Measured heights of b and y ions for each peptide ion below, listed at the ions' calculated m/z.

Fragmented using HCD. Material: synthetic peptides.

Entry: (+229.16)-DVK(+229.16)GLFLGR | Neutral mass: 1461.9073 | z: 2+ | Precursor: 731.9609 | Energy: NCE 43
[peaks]
m/z: 175.119, height: 969, annotation: y1; m/z: 232.140, height: 210, annotation: y2; m/z: 345.197, height: 949, annotation: b1; m/z: 429.776, height: 230, annotation: b4++; m/z: 444.266, height: 340, annotation: b2; m/z: 486.318, height: 549, annotation: b5++; m/z: 492.293, height: 130, annotation: y4; m/z: 510.332, height: 40, annotation: y7++; m/z: 559.852, height: 999, annotation: b6++; m/z: 605.377, height: 90, annotation: y5;
m/z: 616.394, height: 170, annotation: b7++; m/z: 644.905, height: 120, annotation: b8++; m/z: 662.398, height: 230, annotation: y6; m/z: 801.523, height: 100, annotation: b3; m/z: 858.545, height: 120, annotation: b4; m/z: 971.629, height: 120, annotation: b5; m/z: 1019.656, height: 50, annotation: y7; m/z: 1118.725, height: 350, annotation: y8; m/z: 1288.803, height: 170, annotation: b8
$$$$

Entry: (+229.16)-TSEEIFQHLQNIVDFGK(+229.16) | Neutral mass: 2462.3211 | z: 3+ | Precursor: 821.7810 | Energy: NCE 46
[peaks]
m/z: 331.218, height: 90, annotation: b1; m/z: 376.276, height: 120, annotation: y1; m/z: 418.250, height: 70, annotation: b2; m/z: 433.297, height: 190, annotation: y2; m/z: 547.292, height: 240, annotation: b3; m/z: 580.366, height: 290, annotation: y3; m/z: 601.306, height: 50, annotation: b8++; m/z: 657.848, height: 20, annotation: b9++; m/z: 676.335, height: 999, annotation: b4; m/z: 695.393, height: 130, annotation: y4;
m/z: 789.419, height: 609, annotation: b5; m/z: 794.461, height: 100, annotation: y5; m/z: 907.545, height: 20, annotation: y6; m/z: 936.488, height: 280, annotation: b6; m/z: 1021.588, height: 20, annotation: y7; m/z: 1064.546, height: 220, annotation: b7
$$$$

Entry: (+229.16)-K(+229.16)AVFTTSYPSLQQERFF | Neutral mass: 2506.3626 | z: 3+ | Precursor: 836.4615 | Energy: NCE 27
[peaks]
m/z: 166.086, height: 10, annotation: y1; m/z: 294.218, height: 30, annotation: b1++; m/z: 313.155, height: 30, annotation: y2; m/z: 329.736, height: 80, annotation: b2++; m/z: 379.270, height: 380, annotation: b3++; m/z: 452.805, height: 250, annotation: b4++; m/z: 469.256, height: 100, annotation: y3; m/z: 503.328, height: 310, annotation: b5++; m/z: 553.852, height: 410, annotation: b6++; m/z: 576.296, height: 539, annotation: y9++;
m/z: 587.428, height: 20, annotation: b1; m/z: 597.368, height: 999, annotation: b7++; m/z: 598.298, height: 40, annotation: y4; m/z: 657.828, height: 110, annotation: y10++; m/z: 658.465, height: 20, annotation: b2; m/z: 678.900, height: 829, annotation: b8++; m/z: 726.357, height: 90, annotation: y5; m/z: 727.426, height: 20, annotation: b9++; m/z: 757.534, height: 40, annotation: b3; m/z: 770.942, height: 90, annotation: b10++;
m/z: 827.484, height: 60, annotation: b11++; m/z: 854.416, height: 110, annotation: y6; m/z: 891.514, height: 50, annotation: b12++; m/z: 904.602, height: 30, annotation: b4; m/z: 955.543, height: 20, annotation: b13++; m/z: 967.500, height: 50, annotation: y7; m/z: 1005.650, height: 30, annotation: b5; m/z: 1020.064, height: 30, annotation: b14++; m/z: 1054.532, height: 90, annotation: y8; m/z: 1106.697, height: 30, annotation: b6;
m/z: 1151.584, height: 699, annotation: y9; m/z: 1193.729, height: 60, annotation: b7; m/z: 1314.648, height: 70, annotation: y10; m/z: 1356.793, height: 70, annotation: b8; m/z: 1401.680, height: 60, annotation: y11; m/z: 1502.727, height: 30, annotation: y12; m/z: 1603.775, height: 20, annotation: y13
$$$$

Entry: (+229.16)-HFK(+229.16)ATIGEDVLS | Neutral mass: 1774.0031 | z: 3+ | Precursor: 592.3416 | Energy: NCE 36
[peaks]
m/z: 106.050, height: 20, annotation: y1; m/z: 110.071, height: 20, annotation: Imm-H; m/z: 219.134, height: 60, annotation: y2; m/z: 367.229, height: 40, annotation: b1; m/z: 436.281, height: 40, annotation: b3++; m/z: 471.800, height: 40, annotation: b4++; m/z: 514.298, height: 20, annotation: b2; m/z: 522.324, height: 160, annotation: b5++; m/z: 578.866, height: 130, annotation: b6++; m/z: 607.377, height: 50, annotation: b7++;
m/z: 671.898, height: 70, annotation: b8++; m/z: 729.411, height: 999, annotation: b9++; m/z: 778.945, height: 110, annotation: b10++
$$$$

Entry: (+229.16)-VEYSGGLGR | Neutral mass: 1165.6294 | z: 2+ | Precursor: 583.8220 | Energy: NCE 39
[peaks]
m/z: 175.119, height: 809, annotation: y1; m/z: 232.140, height: 120, annotation: y2; m/z: 329.239, height: 539, annotation: b1; m/z: 458.281, height: 599, annotation: b2; m/z: 459.267, height: 200, annotation: y5; m/z: 546.299, height: 150, annotation: y6; m/z: 621.345, height: 280, annotation: b3; m/z: 708.377, height: 150, annotation: b4; m/z: 709.363, height: 629, annotation: y7; m/z: 765.398, height: 200, annotation: b5;
m/z: 822.419, height: 999, annotation: b6; m/z: 838.405, height: 639, annotation: y8; m/z: 935.504, height: 310, annotation: b7
$$$$

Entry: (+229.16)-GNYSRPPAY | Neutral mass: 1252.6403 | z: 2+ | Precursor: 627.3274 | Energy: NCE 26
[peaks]
m/z: 287.192, height: 70, annotation: b1; m/z: 350.171, height: 100, annotation: y3; m/z: 401.235, height: 80, annotation: b2; m/z: 404.219, height: 230, annotation: b5++; m/z: 447.224, height: 999, annotation: y4; m/z: 536.790, height: 240, annotation: b8++; m/z: 564.298, height: 130, annotation: b3; m/z: 651.330, height: 100, annotation: b4; m/z: 690.357, height: 80, annotation: y6; m/z: 807.431, height: 509, annotation: b5;
m/z: 853.420, height: 70, annotation: y7; m/z: 967.463, height: 70, annotation: y8
$$$$

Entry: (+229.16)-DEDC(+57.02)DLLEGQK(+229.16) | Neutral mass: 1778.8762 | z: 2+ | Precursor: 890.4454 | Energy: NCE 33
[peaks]
m/z: 345.197, height: 559, annotation: b1; m/z: 376.276, height: 739, annotation: y1; m/z: 474.240, height: 300, annotation: b2; m/z: 504.334, height: 180, annotation: y2; m/z: 561.356, height: 999, annotation: y3; m/z: 589.267, height: 879, annotation: b3; m/z: 690.398, height: 420, annotation: y4; m/z: 749.297, height: 80, annotation: b4; m/z: 803.482, height: 250, annotation: y5; m/z: 864.324, height: 949, annotation: b5;
m/z: 916.567, height: 420, annotation: y6; m/z: 977.408, height: 300, annotation: b6; m/z: 1031.593, height: 60, annotation: y7; m/z: 1090.492, height: 220, annotation: b7; m/z: 1191.624, height: 200, annotation: y8; m/z: 1219.535, height: 230, annotation: b8; m/z: 1276.557, height: 50, annotation: b9; m/z: 1306.651, height: 60, annotation: y9; m/z: 1404.615, height: 50, annotation: b10; m/z: 1435.694, height: 50, annotation: y10
$$$$

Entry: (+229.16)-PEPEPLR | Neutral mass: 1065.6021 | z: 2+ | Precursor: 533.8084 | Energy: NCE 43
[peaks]
m/z: 175.119, height: 999, annotation: y1; m/z: 288.203, height: 30, annotation: y2; m/z: 327.223, height: 20, annotation: b1; m/z: 385.256, height: 739, annotation: y3; m/z: 456.266, height: 749, annotation: b2; m/z: 514.298, height: 10, annotation: y4; m/z: 553.318, height: 80, annotation: b3; m/z: 611.351, height: 569, annotation: y5; m/z: 682.361, height: 559, annotation: b4; m/z: 740.394, height: 30, annotation: y6;
m/z: 779.414, height: 40, annotation: b5
$$$$

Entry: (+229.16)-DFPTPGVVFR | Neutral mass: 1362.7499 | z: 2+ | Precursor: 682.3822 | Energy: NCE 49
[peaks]
m/z: 175.119, height: 460, annotation: y1; m/z: 322.187, height: 90, annotation: y2; m/z: 345.197, height: 999, annotation: b1; m/z: 421.256, height: 40, annotation: y3; m/z: 492.266, height: 330, annotation: b2; m/z: 520.324, height: 10, annotation: y4; m/z: 577.346, height: 20, annotation: y5; m/z: 589.318, height: 70, annotation: b3; m/z: 674.398, height: 80, annotation: y6; m/z: 690.366, height: 120, annotation: b4;
m/z: 844.440, height: 90, annotation: b6; m/z: 872.499, height: 40, annotation: y8; m/z: 943.509, height: 10, annotation: b7; m/z: 1019.567, height: 50, annotation: y9
$$$$

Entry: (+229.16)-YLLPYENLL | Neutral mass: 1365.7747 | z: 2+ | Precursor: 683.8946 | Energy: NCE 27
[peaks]
m/z: 245.186, height: 100, annotation: y2; m/z: 359.229, height: 100, annotation: y3; m/z: 393.234, height: 20, annotation: b1; m/z: 506.318, height: 90, annotation: b2; m/z: 619.402, height: 999, annotation: b3; m/z: 716.454, height: 20, annotation: b4; m/z: 748.388, height: 50, annotation: y6; m/z: 879.518, height: 290, annotation: b5; m/z: 1008.560, height: 240, annotation: b6; m/z: 1122.603, height: 380, annotation: b7;
m/z: 1235.687, height: 10, annotation: b8
$$$$

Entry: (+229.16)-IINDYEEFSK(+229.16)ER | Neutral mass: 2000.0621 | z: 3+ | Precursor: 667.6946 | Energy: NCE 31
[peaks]
m/z: 175.119, height: 180, annotation: y1; m/z: 331.213, height: 20, annotation: y3++; m/z: 343.254, height: 130, annotation: b1; m/z: 448.264, height: 240, annotation: y5++; m/z: 456.338, height: 60, annotation: b2; m/z: 512.785, height: 300, annotation: y6++; m/z: 570.381, height: 20, annotation: b3; m/z: 577.306, height: 20, annotation: y7++; m/z: 658.838, height: 999, annotation: y8++; m/z: 685.408, height: 519, annotation: b4;
m/z: 773.373, height: 70, annotation: y10++; m/z: 829.915, height: 290, annotation: y11++; m/z: 848.472, height: 50, annotation: b5; m/z: 849.461, height: 70, annotation: b10++; m/z: 913.982, height: 330, annotation: b11++; m/z: 977.514, height: 120, annotation: b6; m/z: 1024.562, height: 40, annotation: y6; m/z: 1106.557, height: 90, annotation: b7
$$$$

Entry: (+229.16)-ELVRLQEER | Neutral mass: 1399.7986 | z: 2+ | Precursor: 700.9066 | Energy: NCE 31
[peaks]
m/z: 175.119, height: 639, annotation: y1; m/z: 304.162, height: 999, annotation: y2; m/z: 359.213, height: 100, annotation: b1; m/z: 433.204, height: 20, annotation: y3; m/z: 465.262, height: 20, annotation: y7++; m/z: 472.297, height: 40, annotation: b2; m/z: 484.808, height: 10, annotation: b6++; m/z: 521.804, height: 240, annotation: y8++; m/z: 549.329, height: 50, annotation: b7++; m/z: 561.263, height: 30, annotation: y4;
m/z: 571.365, height: 50, annotation: b3; m/z: 613.851, height: 210, annotation: b8++; m/z: 674.347, height: 130, annotation: y5; m/z: 727.466, height: 60, annotation: b4; m/z: 830.448, height: 20, annotation: y6; m/z: 840.550, height: 20, annotation: b5; m/z: 929.516, height: 20, annotation: y7; m/z: 968.609, height: 50, annotation: b6; m/z: 1042.600, height: 60, annotation: y8; m/z: 1097.652, height: 859, annotation: b7;
m/z: 1226.694, height: 509, annotation: b8
$$$$

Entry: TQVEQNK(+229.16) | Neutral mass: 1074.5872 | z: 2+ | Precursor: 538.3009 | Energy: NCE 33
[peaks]
m/z: 230.114, height: 999, annotation: b2; m/z: 329.182, height: 160, annotation: b3; m/z: 376.276, height: 200, annotation: y1; m/z: 458.225, height: 40, annotation: b4; m/z: 490.319, height: 350, annotation: y2; m/z: 618.377, height: 400, annotation: y3; m/z: 747.420, height: 549, annotation: y4; m/z: 846.488, height: 529, annotation: y5
$$$$